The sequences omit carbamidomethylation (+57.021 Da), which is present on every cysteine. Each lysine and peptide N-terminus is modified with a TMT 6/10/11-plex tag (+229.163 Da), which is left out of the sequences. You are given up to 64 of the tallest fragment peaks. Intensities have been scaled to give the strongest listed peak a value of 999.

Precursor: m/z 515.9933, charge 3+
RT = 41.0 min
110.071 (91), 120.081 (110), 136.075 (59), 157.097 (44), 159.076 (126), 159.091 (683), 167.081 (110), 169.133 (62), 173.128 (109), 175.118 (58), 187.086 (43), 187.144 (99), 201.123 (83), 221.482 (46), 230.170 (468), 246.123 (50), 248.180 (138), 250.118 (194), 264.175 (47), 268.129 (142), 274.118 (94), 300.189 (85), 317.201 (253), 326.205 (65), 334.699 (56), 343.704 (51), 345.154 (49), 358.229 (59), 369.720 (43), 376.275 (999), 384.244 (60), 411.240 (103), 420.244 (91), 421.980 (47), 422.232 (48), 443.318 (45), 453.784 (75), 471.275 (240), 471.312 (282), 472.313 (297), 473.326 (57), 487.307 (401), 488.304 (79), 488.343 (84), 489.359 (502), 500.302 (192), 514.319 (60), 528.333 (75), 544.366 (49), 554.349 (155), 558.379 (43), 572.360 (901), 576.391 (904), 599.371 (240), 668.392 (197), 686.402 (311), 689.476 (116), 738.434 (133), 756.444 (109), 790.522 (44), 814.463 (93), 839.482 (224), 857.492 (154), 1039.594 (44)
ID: AGLTPSTLSLK (99%)
Mods: only the fixed ones; Molecular formula: C64[13C]8H126N14[15N]2O20; Monoisotopic mass: 1544.9543 Da; Error: +2.4 ppm; Matched intensity: 49%; Protein's organism: Oceanidesulfovibrio marinus; Measured neutral mass: 1544.958 Da; Residues the ladder does not order: A1-G2, P5-S6
Peaks accounted for: 173.128 internal-LS-28, 201.123 internal-LS, 230.170 tag ion, 358.229 b(2), 376.275 y(1), 443.318 a(3), 471.312 b(3), 489.359 y(2), 544.366 a(4), 554.349 b(4)-18, 558.379 y(3)-18, 572.360 b(4), 576.391 y(3), 689.476 y(4), 738.434 b(6)-18, 756.444 b(6), 790.522 y(5), 839.482 b(7)-18, 857.492 b(7), 1039.594 b(9)-18

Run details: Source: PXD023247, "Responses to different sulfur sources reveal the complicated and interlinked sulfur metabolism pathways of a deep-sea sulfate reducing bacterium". The sample material stems from Oceanidesulfovibrio marinus. The sample: run type: fraction series; strain: CS1; material: cells. Digestion was done with trypsin. Fragmentation was carried out by HCD, with Q Exactive Plus as the instrument.